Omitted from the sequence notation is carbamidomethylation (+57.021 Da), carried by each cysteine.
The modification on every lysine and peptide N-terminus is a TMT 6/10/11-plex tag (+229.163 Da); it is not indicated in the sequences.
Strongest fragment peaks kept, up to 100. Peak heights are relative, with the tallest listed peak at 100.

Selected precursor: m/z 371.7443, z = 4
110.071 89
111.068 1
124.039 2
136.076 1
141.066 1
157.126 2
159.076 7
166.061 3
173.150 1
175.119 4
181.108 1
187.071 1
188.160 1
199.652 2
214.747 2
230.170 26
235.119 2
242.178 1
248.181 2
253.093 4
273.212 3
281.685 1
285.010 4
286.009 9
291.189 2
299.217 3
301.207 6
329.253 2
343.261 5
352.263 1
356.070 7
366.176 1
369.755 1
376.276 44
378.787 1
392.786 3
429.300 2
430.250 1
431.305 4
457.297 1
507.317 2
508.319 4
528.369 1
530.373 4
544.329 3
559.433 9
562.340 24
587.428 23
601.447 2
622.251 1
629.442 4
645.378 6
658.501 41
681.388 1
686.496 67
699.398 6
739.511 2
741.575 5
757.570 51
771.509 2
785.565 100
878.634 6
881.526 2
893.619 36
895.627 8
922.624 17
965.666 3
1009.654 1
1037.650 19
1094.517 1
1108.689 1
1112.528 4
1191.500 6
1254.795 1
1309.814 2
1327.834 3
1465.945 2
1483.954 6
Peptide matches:
#1 KVVHDAK [confident, 99%]
Molecular formula: C59[13C]12H121N14[15N]3O16 | Calculated mass: 1482.9491 Da | Mass error: -0.7 ppm | Bonds covered: 6 of 6 | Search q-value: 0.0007 | Source protein: NmrA-like family domain-containing protein 1 (NMRAL1, Q9HBL8) | Location: 234-240 | Taxon: Homo sapiens | Neutral mass: 1482.948 Da | Order not shown by the fragments: none
Assignments: 785.565 = b3; 110.071 = H immonium; 686.496 = b2; 757.570 = a3; 376.276 = y1; 658.501 = a2; 230.170 = tag ion; 562.340 = y3; 587.428 = b1; 1037.650 = b5; 922.624 = b4; 559.433 = a1; 159.076 = DA-CO internal; 699.398 = y4; 1483.954 = parent; 253.093 = HD internal; 544.329 = y3-H2O; 429.300 = y2-H2O; 187.071 = DA internal; 1108.689 = b6; 681.388 = y4-H2O; 1009.654 = a5

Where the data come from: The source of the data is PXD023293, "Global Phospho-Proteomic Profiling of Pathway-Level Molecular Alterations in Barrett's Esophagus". The sample was sourced from Homo sapiens. Conditions of this sample: material: esophageal biopsy; multiplexed: Barrett's esophagus, paired adjacent normal and non-Barrett's control biopsies. Proteolysis: trypsin. MS used: Q Exactive HF-X. Multiply charged fragments may be listed at their singly charged m/z, since the data were charge-deconvoluted.